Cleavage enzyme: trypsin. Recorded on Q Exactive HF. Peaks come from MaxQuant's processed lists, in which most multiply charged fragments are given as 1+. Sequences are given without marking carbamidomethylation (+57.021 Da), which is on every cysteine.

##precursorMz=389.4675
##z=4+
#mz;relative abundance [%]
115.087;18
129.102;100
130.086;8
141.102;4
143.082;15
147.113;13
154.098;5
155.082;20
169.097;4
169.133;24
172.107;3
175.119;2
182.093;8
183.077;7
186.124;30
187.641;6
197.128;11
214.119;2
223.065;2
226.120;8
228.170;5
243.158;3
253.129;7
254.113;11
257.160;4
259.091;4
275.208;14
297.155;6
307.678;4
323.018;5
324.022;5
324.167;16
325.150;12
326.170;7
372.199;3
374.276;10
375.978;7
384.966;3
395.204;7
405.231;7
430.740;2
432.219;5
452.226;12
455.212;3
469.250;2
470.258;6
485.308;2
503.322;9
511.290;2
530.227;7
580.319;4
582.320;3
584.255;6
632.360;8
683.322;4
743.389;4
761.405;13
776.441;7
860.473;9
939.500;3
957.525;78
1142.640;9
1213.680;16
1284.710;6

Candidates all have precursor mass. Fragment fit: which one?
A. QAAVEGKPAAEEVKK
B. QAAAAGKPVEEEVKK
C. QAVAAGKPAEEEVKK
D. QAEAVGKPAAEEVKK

(B)
Tally of matched b and y ions: 8 for A, 14 for B, 8 for C and 7 for D.

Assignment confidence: near certain
Matched peaks: 115.087 -> int(AA-CO); 129.102 -> y1-H2O; 130.086 -> y1-NH3; 143.082 -> int(AA); 147.113 -> y1; 169.133 -> int(PV-CO); 172.107 -> a2; 182.093 -> b2-H2O; 183.077 -> b2-NH3; 186.124 -> int(GK); 187.641 -> y3²⁺; 197.128 -> int(PV); 214.119 -> int(AAA); 228.170 -> int(VK); 243.158 -> y4-H2O²⁺; 253.129 -> b3-H2O; 254.113 -> b3-NH3; 257.160 -> int(AGK); 259.091 -> int(EE); 275.208 -> y2; 307.678 -> y5-H2O²⁺; 324.167 -> b4-H2O; 325.150 -> b4-NH3; 326.170 -> int(PVE); 372.199 -> y6-H2O²⁺; 374.276 -> y3; 384.966 -> prec-H2O⁴⁺; 395.204 -> b5-H2O; 405.231 -> y11³⁺; 430.740 -> y7²⁺; 452.226 -> b6-H2O; 455.212 -> int(PVEE); 485.308 -> y4-H2O; 503.322 -> y4; 580.319 -> b7-H2O; 584.255 -> int(PVEEE); 632.360 -> y5; 683.322 -> int(PVEEEV); 743.389 -> y6-H2O; 761.405 -> y6; 776.441 -> b9-H2O; 860.473 -> y7; 957.525 -> y8; 1142.640 -> y10; 1213.680 -> y11; 1284.710 -> y12